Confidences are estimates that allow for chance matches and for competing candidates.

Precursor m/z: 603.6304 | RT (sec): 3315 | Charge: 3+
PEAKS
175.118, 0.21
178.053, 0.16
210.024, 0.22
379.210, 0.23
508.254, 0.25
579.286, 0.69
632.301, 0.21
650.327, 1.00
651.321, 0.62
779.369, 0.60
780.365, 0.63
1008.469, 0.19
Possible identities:
1. NGIEFAVADLEAAEFGR, 0.90
Modified residues: none; Theoretical neutral mass: 1807.8741 Da; Explained intensity: 64%; Bonds covered: 7 of 16; Source protein: Adenosylhomocysteinase (ahcY, A0A9R0UD78); Species: Amycolatopsis mediterranei; Neutral mass: 1807.869 Da
Assigned peaks: 175.118 -> y1, 379.210 -> y3, 508.254 -> y4, 579.286 -> y5, 650.327 -> y6, 779.369 -> y7, 632.301 -> b6

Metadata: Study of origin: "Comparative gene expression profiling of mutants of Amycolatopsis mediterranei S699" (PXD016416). Organism(s): Amycolatopsis mediterranei S699. Sample details: material: cells. Proteolysis was carried out with trypsin. Source instrument: Q Exactive.